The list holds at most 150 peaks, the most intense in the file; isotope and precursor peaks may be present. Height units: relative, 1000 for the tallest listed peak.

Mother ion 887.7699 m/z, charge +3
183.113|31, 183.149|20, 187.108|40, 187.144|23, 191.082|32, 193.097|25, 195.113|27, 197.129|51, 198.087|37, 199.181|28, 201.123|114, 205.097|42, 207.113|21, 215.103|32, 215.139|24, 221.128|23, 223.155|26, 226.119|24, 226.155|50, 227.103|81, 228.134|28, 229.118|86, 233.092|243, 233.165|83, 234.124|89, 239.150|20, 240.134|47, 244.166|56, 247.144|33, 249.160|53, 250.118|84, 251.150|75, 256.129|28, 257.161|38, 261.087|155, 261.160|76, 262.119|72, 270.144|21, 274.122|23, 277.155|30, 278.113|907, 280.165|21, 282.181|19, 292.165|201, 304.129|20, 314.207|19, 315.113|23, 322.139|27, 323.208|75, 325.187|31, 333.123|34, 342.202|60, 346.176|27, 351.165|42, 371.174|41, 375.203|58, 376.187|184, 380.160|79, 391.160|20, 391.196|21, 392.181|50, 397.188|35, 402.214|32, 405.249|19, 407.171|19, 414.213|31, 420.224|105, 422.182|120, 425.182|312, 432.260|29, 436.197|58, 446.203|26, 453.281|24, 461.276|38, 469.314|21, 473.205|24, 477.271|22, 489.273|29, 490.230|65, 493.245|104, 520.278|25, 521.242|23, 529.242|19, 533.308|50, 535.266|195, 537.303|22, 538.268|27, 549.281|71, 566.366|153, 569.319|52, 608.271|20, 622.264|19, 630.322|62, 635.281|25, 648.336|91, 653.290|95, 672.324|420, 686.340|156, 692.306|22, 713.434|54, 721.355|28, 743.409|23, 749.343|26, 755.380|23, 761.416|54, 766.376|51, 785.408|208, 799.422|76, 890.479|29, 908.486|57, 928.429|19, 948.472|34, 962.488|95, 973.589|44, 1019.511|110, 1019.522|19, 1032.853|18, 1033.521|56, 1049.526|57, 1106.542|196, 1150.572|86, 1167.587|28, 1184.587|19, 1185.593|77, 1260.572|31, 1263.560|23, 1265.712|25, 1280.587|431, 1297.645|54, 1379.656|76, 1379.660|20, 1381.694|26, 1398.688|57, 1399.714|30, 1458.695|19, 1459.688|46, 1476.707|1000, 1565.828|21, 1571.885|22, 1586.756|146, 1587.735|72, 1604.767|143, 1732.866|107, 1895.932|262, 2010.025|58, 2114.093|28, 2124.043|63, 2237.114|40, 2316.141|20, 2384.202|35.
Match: YNFLDIYKQPVC(pam)SAYLHLC(cam)SR - fairly high
Mods: propionamide on C12 and carbamidomethylation on C19
Cleavages seen: 17 of 20
Source protein: High molecular weight rhoptry protein 2 (RhopH2, C0H571)
Residues: 222-242
Precursor neutral mass: 2660.288 Da
Stretches of unproven order: Y1-N2, C19-R21
Peak identities: 197.129 [internal PV], 201.123 [internal LD-CO], 223.155 [internal LH-CO], 226.119 [internal QP], 229.118 [internal LD], 233.165 [internal FL-CO], 234.124 [internal NF-CO], 249.160 [internal IY-CO], 250.118 [a2], 251.150 [internal LH], 257.161 [internal KQ], 261.087 [b2-NH3], 261.160 [internal FL], 262.119 [internal NF], 274.122 [internal VC(pam)], 277.155 [internal IY], 278.113 [b2], 292.165 [internal YK], 304.129 [internal SAY-H2O], 315.113 [internal C(pam)SA-H2O], 322.139 [internal SAY], 325.187 [internal QPV], 333.123 [internal C(pam)SA], 342.202 [internal LDI], 371.174 [internal PVC(pam)], 375.203 [internal NFL], 376.187 [internal FLD], 392.181 [internal DIY], 397.188 [a3], 405.249 [internal IYK], 407.171 [b3-H2O], 414.213 [internal YLH], 420.224 [internal YKQ], 422.182 [y3], 425.182 [b3], 453.281 [internal KQPV], 489.273 [internal FLDI], 490.230 [internal NFLD], 520.278 [internal DIYK], 521.242 [b4-NH3], 529.242 [internal PVC(pam)SA], 533.308 [internal IYKQ], 535.266 [y4], 538.268 [b4], 635.281 [b5-H2O], 653.290 [b5], 672.324 [y5], 692.306 [internal PVC(pam)SAY], 749.343 [b6-NH3], 766.376 [b6], 785.408 [y6], 948.472 [y7], 1019.511 [y8], 1106.542 [y9], 1167.587 [b9-H2O], 1185.593 [b9], 1263.560 [y10-NH3], 1280.587 [y10], 1379.656 [y11], 1458.695 [y12-H2O], 1459.688 [y12-NH3], 1476.707 [y12], 1586.756 [y13-H2O], 1587.735 [y13-NH3], 1604.767 [y13], 1732.866 [y14], 1895.932 [y15], 2124.043 [y17], 2237.114 [y18], 2384.202 [y19]

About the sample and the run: Species sampled: Plasmodium falciparum 3D7. Protease for the digest: trypsin. Measurements were performed with Q Exactive as the instrument.